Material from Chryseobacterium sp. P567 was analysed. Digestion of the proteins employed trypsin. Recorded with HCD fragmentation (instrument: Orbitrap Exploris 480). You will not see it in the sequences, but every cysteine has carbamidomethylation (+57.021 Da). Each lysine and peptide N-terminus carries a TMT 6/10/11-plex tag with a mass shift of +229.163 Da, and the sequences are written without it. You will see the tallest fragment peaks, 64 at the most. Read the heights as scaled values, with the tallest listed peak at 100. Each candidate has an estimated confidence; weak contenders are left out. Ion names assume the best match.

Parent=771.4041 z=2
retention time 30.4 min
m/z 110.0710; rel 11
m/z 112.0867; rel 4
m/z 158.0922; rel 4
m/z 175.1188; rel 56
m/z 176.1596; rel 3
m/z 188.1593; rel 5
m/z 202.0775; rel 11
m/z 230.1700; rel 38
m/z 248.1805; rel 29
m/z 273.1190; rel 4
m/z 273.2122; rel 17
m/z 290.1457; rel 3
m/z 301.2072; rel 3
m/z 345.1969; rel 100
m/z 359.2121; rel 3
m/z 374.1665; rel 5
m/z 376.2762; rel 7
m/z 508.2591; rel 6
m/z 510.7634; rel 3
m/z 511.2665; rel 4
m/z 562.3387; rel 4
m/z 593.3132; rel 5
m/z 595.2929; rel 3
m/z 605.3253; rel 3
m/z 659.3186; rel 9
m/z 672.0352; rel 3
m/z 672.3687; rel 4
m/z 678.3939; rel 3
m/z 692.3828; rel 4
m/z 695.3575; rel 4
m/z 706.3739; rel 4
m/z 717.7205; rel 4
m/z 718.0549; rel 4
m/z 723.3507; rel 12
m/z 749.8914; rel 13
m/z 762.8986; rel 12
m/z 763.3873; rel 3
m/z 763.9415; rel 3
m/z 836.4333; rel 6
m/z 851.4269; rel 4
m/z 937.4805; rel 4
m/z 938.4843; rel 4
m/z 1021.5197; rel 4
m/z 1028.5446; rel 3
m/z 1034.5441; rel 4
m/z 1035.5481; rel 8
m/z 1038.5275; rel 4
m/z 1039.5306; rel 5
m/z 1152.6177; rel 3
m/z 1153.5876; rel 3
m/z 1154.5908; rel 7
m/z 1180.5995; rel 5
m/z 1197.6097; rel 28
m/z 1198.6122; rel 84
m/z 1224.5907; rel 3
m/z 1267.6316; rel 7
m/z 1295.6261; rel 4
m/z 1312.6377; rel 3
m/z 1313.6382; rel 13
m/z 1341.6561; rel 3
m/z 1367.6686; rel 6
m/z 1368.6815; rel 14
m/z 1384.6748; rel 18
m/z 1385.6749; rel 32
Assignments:
immonium R-NH3 112.0867
y1-NH3 158.0922
y1 175.1188
cleaved tag 230.1700
y2-NH3 273.1190
y2 290.1457
b1 345.1969
y3-NH3 374.1665
b2 508.2591
b3 595.2929
y5 605.3253
a4 695.3575
y6 706.3739
b4 723.3507
b5 836.4333
b6 937.4805
b6 M+1 938.4843
y9 1034.5441
b7 1038.5275
y10 1197.6097
Interpretation: N[Deamidated]YSQITTLTDR
Confidence: 99%
Modifications: deamidation on N1; Elemental formula: C63[13C]4H109N16[15N]O24; Theoretical neutral mass: 1540.7936 Da; Matched intensity: 43%; Cleavages seen: 9 of 10; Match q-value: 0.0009; Residues whose order the peaks leave open: L8-T9